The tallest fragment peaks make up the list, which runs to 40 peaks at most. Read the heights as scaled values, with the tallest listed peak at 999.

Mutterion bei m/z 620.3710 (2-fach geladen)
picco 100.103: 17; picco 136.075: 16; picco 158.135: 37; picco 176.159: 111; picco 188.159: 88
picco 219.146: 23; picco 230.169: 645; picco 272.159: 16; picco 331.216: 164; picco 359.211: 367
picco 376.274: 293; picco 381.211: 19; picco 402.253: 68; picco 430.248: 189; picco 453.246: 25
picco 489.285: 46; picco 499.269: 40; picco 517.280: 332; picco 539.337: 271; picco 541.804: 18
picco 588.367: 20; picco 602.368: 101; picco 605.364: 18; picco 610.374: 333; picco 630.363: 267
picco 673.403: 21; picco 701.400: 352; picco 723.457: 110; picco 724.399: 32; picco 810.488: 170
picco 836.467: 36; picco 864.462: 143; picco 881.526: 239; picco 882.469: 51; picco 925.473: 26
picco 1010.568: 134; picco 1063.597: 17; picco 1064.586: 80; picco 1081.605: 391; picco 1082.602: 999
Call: (+229.16)-EASIAYK(+229.16)
ID confidence: confident
Modified residues: a TMT 6/10/11-plex tag on the N-terminus and a TMT 6/10/11-plex tag on K7 | Formula: C51[13C]8H96N10[15N]2O16 | Theoretical neutral mass: 1238.7276 Da | Backbone bonds with an ion: 6 of 6 | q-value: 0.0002
Labelled peaks:
immonium Y 136.075
whole tag 230.169
ASI internal 272.159
a1 331.216
b1 359.211
y1 376.274
a2 402.253
b2 430.248
a3 489.285
b3-H2O 499.269
b3 517.280
y2 539.337
a4 602.368
y3 610.374
b4 630.363
a5 673.403
b5 701.400
y4 723.457
y5 810.488
a6 836.467
b6 864.462
y6 881.526

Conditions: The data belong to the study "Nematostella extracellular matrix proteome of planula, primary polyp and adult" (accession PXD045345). The analysed material came from Nematostella vectensis. The sample: material: decellularized mesoglea (extracellular matrix). The protease here was trypsin. Mass spectrometer: Q Exactive.